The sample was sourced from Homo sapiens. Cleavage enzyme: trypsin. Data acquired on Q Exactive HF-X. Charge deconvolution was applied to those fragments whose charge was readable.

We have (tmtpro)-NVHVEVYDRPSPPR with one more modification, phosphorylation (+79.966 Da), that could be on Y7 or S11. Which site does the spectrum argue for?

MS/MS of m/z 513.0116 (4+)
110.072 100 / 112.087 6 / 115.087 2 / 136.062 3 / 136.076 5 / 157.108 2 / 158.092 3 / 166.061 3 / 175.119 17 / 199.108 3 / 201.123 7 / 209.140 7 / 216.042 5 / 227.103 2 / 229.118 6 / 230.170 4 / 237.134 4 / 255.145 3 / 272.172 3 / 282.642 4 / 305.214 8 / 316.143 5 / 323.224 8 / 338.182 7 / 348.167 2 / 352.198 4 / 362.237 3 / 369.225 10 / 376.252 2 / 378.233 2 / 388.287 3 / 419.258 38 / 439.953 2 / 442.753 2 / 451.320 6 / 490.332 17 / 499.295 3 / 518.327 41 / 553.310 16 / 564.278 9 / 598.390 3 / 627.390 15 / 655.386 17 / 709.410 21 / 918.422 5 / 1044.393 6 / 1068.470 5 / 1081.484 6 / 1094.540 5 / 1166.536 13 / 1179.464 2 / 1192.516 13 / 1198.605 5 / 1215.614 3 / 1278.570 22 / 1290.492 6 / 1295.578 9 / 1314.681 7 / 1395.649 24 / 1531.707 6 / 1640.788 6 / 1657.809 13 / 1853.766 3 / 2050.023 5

y5 at 553.310 and y6 at 709.410 will fit Y7 but will not fit S11. The modification lies on Y7, hence (tmtpro)-NVHVEVY(ph)DRPSPPR.

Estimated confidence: 0.99
Fragment annotation: 110.072 [imm(H)], 518.327 [b2], 419.258 [b1], 709.410 [y6], 175.119 [y1], 490.332 [a2], 655.386 [b3], 553.310 [y5], 627.390 [a3], 1166.536 [y9], 369.225 [y3], 1295.578 [y10], 305.214 [cleaved tag], 201.123 [int. VE-CO], 209.140 [int. VH-CO], 1531.707 [y12], 229.118 [int. VE], 112.087 [imm(R-NH3)], 136.076 [imm(Y)], 216.042 [imm(Y(ph))], 352.198 [y3-NH3], 237.134 [int. VH], 272.172 [y2], 255.145 [y2-NH3], 158.092 [y1-NH3], 157.108 [y1-H2O]